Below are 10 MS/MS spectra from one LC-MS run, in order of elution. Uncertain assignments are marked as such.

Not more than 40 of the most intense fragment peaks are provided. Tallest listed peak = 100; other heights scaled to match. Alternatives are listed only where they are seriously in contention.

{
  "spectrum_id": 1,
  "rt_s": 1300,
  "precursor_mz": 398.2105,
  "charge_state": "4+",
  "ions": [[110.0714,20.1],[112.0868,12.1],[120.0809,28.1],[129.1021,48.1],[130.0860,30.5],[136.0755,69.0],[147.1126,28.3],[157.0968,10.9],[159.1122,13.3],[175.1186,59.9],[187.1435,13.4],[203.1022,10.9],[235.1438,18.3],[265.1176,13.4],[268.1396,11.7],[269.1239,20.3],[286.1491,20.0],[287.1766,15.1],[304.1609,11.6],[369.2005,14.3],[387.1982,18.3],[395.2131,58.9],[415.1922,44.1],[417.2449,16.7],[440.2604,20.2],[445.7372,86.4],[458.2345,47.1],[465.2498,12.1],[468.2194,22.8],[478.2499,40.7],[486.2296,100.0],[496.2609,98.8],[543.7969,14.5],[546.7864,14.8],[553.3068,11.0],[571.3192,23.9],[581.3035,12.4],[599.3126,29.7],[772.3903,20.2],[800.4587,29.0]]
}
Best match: RAEEEAIRLESER as its M+2 isotope - near certain
Bond coverage: 6 of 12
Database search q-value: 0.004
Peaks accounted for: 112.09 (immonium R-NH3); 175.12 (y1); 286.15 (y2-H2O); 304.16 (y2); 395.21 (y6²⁺); 458.23 (a4); 468.22 (b4-H2O); 478.25 (b8²⁺); 486.23 (b4); 599.31 (b10²⁺); 772.39 (y6-NH3)

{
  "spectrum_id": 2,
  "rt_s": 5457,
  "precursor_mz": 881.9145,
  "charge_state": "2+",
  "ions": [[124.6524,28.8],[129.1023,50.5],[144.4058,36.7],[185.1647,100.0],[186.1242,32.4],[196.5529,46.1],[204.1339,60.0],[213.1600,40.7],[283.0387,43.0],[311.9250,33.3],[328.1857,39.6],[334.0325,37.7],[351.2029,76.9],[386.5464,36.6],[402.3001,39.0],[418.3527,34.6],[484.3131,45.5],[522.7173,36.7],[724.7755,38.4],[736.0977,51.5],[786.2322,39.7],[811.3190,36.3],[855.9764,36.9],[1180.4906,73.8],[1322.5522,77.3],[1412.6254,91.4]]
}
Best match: LVDLAAGQQYSEDFGK, carrying a sodium ion in place of a proton (+21.982 Da) at an undetermined site - toss-up
Peaks accounted for: 129.10 (y1-H2O); 185.16 (a2); 186.12 (y2-H2O); 204.13 (y2); 213.16 (b2); 328.19 (b3); 351.20 (y3); 1180.49 (y10); 1322.55 (y12); 1412.63 (b13)

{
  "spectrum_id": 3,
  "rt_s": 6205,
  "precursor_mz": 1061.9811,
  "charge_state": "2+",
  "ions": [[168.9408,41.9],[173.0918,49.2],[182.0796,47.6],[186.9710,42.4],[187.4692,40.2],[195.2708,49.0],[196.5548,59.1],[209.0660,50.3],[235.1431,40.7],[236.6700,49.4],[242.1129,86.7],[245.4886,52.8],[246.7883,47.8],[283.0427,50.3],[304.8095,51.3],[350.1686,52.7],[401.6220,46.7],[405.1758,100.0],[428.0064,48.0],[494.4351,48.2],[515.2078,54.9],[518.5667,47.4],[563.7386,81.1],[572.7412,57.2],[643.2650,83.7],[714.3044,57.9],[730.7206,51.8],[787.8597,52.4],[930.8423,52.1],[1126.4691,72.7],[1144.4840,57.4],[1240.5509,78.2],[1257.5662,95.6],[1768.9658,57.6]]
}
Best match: PSGSADQASQQSLYTASYVY - very likely
Bond coverage: 7 of 19
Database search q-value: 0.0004
Peaks accounted for: 182.08 (y1); 242.11 (b3); 350.17 (int(SYV)); 515.21 (b6); 643.27 (b7); 714.30 (b8); 1126.47 (b12-H2O); 1144.48 (b12); 1240.55 (b13-NH3); 1257.57 (b13)

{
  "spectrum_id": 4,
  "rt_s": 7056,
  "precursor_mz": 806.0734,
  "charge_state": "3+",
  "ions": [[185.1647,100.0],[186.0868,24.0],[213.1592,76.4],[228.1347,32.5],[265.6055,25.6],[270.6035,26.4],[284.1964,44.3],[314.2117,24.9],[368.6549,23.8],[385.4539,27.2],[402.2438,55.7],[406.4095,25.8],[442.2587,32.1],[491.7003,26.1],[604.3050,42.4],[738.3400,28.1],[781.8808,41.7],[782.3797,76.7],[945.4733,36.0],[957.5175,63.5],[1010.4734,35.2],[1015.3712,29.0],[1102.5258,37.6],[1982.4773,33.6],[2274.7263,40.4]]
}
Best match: VIAINVEDPEANALNNISDVQR plus a sodium ion in place of a proton (+21.982 Da), site not determined - toss-up
Peaks accounted for: 185.16 (a2); 186.09 (int(AN)); 213.16 (b2); 228.13 (int(IN)); 284.20 (b3); 402.24 (y3); 604.31 (y5); 781.88 (y14²⁺); 782.38 (y14²⁺ iso1); 945.47 (y8); 1010.47 (y18²⁺); 1102.53 (b10)

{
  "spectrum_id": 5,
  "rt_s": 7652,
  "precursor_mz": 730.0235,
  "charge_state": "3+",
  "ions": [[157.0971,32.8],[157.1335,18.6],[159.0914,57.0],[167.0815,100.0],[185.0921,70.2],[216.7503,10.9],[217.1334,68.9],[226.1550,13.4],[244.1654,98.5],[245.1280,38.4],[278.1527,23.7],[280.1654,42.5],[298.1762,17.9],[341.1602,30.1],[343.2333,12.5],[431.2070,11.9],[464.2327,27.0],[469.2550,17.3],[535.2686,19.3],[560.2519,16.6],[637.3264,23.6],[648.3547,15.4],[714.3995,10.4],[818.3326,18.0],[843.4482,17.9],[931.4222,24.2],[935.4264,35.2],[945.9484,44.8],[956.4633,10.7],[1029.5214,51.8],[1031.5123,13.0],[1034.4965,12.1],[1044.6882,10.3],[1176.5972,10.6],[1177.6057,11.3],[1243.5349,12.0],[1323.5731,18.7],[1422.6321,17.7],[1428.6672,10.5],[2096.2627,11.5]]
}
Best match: PSLPGWKVEC[Carbamidomethyl]VGDDIAWMK - near certain
Bond coverage: 10 of 18
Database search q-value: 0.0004
Peaks accounted for: 157.10 (a2); 159.09 (immonium W); 167.08 (b2-H2O); 185.09 (b2); 278.15 (y2); 280.17 (b3-H2O); 298.18 (b3); 341.16 (int(PGW)); 464.23 (y3); 469.26 (int(PGWK)); 535.27 (y4); 648.35 (y5); 935.43 (y8); 945.95 (y16²⁺); 1034.50 (y9); 1323.57 (y11); 1422.63 (y12)

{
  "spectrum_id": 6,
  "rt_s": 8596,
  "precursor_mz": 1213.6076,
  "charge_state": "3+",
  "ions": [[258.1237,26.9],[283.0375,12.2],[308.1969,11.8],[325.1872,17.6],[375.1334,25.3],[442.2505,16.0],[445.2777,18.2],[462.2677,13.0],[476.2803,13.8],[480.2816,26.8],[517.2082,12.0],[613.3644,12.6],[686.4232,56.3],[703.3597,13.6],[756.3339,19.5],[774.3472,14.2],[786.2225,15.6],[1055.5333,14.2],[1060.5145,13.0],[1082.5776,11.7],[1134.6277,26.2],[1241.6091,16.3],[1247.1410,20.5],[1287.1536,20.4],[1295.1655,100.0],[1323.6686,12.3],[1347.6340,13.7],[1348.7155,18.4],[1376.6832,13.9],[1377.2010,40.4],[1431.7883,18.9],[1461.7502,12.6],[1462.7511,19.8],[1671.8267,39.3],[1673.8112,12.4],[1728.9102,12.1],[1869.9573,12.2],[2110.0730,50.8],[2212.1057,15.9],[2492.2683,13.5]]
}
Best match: AAAGMDLSGIYPPIATPFTATEDVDYQRLEANLK - very likely
Bond coverage: 9 of 33
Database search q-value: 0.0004
Peaks accounted for: 308.20 (int(PPI)); 375.13 (int(AGMD)); 445.28 (y4); 480.28 (int(PPIAT)); 517.21 (b6); 756.33 (b9-H2O); 774.35 (b9); 1055.53 (y18²⁺); 1134.63 (y9); 1295.17 (y23²⁺); 1348.72 (y11); 1461.75 (y26²⁺); 2492.27 (y22)

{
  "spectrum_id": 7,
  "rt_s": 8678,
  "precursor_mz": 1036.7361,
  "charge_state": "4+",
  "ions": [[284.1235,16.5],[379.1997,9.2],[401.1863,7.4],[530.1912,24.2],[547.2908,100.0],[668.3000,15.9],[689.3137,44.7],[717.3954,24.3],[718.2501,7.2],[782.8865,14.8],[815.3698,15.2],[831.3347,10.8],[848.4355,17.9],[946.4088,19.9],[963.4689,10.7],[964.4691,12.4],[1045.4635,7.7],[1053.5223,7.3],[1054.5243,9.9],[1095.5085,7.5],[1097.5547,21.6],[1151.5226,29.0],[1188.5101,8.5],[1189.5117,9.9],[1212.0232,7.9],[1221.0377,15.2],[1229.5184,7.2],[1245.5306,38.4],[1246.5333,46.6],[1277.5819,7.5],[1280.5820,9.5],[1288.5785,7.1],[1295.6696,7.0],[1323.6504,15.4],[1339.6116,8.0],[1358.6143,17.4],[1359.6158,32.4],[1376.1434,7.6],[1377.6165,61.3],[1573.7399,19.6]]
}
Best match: APVPRPGYQMPEPDGC[Carbamidomethyl]SSYFFGLP[Oxidation]VPEGMDMGIPAMTK as its M+1 isotope - likely / APVPRPGYQMPEP[Oxidation]DGC[Carbamidomethyl]SSYFFGLPVPEGMDMGIPAMTK as its M+1 isotope - long shot
The site of the modification is ambiguous.
Peaks accounted for (best match): 284.12 (int(PEG)); 379.20 (y3); 401.19 (int(PAMT)); 530.19 (int(PEGMD)); 547.29 (y5); 689.31 (y13²⁺); 717.40 (y7); 848.44 (y8); 963.47 (y9); 964.47 (y9 iso1); 1045.46 (b19²⁺); 1097.55 (b10); 1151.52 (y11); 1212.02 (b22-H2O²⁺); 1221.04 (b22²⁺); 1277.58 (b23²⁺); 1323.65 (b12); 1359.62 (y13-H2O); 1377.62 (y13)

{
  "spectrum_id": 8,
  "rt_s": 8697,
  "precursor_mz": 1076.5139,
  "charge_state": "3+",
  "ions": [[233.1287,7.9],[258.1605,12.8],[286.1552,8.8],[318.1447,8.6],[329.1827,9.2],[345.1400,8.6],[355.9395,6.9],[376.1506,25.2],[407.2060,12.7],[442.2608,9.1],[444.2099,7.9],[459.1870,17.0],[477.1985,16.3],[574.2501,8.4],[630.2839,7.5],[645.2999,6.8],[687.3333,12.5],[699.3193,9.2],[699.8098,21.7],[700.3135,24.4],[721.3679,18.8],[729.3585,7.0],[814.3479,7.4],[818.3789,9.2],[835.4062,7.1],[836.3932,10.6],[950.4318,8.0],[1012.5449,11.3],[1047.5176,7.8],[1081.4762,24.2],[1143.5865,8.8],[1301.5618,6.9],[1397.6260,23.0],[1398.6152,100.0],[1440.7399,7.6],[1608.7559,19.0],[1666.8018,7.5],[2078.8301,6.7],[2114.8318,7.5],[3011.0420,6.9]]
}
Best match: WVDTQVVLAMPYDTPIPGYMNN[Deamidated]TVNTMR - toss-up / WVDTQVVLAMPYDTPIPGYMN[Deamidated]NTVNTMR - long shot
The site of the modification is ambiguous.
Peaks accounted for (best match): 258.16 (a2); 286.16 (b2); 318.14 (int(PGY)); 329.18 (int(TQV)); 345.14 (int(DTQ)); 376.15 (int(PYD)); 407.21 (y3); 444.21 (int(VDTQ)); 477.20 (int(PYDT)); 574.25 (int(PYDTP)); 630.28 (b5); 687.33 (int(PYDTPI)); 699.81 (y12²⁺); 700.31 (y12²⁺ iso1); 721.37 (y6); 729.36 (b6); 818.38 (y7-H2O); 836.39 (y7); 950.43 (y8); 1012.54 (b9); 1081.48 (y9); 1143.59 (b10); 1301.56 (y11); 1398.62 (y12); 1608.76 (y14)

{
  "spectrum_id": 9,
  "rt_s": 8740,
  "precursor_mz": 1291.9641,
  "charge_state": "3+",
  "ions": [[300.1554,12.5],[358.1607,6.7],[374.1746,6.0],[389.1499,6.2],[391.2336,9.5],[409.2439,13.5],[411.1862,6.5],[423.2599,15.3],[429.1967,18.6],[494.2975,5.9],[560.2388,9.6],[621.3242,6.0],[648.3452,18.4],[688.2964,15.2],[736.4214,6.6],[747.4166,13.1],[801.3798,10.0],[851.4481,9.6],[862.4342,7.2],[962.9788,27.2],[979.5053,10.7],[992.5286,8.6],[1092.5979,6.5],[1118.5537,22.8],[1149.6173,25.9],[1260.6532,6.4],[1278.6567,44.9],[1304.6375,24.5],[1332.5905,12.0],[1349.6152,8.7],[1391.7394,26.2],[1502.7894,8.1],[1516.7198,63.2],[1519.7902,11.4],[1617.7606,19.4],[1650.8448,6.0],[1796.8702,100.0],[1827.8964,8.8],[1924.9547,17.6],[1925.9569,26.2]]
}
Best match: SNGLGPVMSGNTAYP[Oxidation]VINC[Carbamidomethyl]PPLTPDWGAQDVWSSLR as its M+1 isotope - likely / SNGLGPVM[Oxidation]SGNTAYPVINC[Carbamidomethyl]PPLTPDWGAQDVWSSLR as its M+1 isotope - long shot
The site of the modification is ambiguous.
Peaks accounted for (best match): 409.24 (int(PPLT)); 621.32 (int(PPLTPD)); 648.35 (y5); 747.42 (y6); 862.43 (y7); 962.98 (y17²⁺); 1118.55 (y10); 1304.64 (y11); 1332.59 (b14-NH3); 1349.62 (b14); 1516.72 (y13); 1617.76 (y14); 1827.90 (y16); 1924.95 (y17); 1925.96 (y17 iso1)

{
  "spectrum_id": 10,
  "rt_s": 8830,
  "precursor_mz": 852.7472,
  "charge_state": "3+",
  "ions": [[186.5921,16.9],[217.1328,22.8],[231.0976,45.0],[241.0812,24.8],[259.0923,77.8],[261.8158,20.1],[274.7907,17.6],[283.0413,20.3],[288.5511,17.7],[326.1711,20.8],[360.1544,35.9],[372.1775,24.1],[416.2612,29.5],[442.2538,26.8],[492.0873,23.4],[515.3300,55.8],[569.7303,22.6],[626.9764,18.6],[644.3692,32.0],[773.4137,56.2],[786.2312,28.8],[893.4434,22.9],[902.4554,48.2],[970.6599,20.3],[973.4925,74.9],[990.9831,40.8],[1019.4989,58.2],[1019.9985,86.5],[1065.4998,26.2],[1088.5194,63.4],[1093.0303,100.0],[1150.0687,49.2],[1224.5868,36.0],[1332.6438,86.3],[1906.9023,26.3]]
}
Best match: not identified

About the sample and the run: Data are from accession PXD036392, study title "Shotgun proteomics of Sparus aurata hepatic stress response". The analysed material came from Sparus aurata. Label-free shotgun proteomics of gilthead seabream liver to characterise the hepatic stress response. Three separate trials (overcrowding, repeated net handling with air exposure, and hypoxia) each compared a control group with a challenged group in triplicate tanks, with two fish sampled per tank. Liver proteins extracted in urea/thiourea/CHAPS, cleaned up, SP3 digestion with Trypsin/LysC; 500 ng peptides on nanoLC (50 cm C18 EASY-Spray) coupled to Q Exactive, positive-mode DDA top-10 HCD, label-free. Conditions of this sample: material: liver; trial: net handling; time: 45 days. Digestion of the proteins employed trypsin. Recorded on Q Exactive.